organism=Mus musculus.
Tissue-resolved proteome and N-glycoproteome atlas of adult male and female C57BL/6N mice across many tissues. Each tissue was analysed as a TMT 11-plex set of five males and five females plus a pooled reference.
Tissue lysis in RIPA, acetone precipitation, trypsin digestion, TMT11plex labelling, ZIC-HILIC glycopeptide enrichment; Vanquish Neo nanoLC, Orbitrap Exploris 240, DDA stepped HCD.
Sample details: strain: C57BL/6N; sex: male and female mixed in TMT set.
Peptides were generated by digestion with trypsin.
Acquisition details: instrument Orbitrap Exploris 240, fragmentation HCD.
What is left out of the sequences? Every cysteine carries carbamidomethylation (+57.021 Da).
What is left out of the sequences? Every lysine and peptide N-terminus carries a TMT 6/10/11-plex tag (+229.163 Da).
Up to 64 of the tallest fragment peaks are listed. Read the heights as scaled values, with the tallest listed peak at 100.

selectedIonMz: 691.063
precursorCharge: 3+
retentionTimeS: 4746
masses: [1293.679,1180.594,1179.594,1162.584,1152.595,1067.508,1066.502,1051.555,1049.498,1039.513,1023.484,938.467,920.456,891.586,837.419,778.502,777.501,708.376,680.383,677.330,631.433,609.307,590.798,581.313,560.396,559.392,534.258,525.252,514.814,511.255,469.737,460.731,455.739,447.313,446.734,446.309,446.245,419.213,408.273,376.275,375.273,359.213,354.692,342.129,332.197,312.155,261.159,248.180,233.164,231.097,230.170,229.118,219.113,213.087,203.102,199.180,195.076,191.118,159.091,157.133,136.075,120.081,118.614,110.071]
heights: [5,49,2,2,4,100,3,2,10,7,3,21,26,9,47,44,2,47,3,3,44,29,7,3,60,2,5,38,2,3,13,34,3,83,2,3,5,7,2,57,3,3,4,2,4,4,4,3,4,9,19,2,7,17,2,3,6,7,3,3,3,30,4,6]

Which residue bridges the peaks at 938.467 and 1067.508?
The distance between the peaks is 129.041, which fits the residue mass of glutamate (E), 129.043.

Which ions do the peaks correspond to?
y1 376.275; y2 447.313; y3 560.396; y4 631.433; y5 778.502; y6 891.586; b1 359.213; b2 446.245; b3 609.307; b4 708.376; b5 837.419; b6 938.467; b7 1067.508; b8 1180.594; b9 1293.679; b6-18 920.456; b7-18 1049.498; b8-18 1162.584; a3 581.313; a4 680.383; a7 1039.513; a8 1152.595; internal-FA-28 191.118; internal-ET-28 203.102; internal-ET-18 213.087; internal-FA 219.113; internal-VE 229.118; internal-ET 231.097; internal-IF-28 233.164; internal-IF 261.159; internal-IFA 332.197; immonium F 120.081; immonium Y 136.075; cleaved tag 230.170

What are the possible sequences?
ESYVETELIFALAK (99%)

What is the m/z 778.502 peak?
m/z 778.502 corresponds to y5, i.e. the last 5 residues (FALAK), charge 1+.

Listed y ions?
y1, y2, y3, y4, y5 and y6.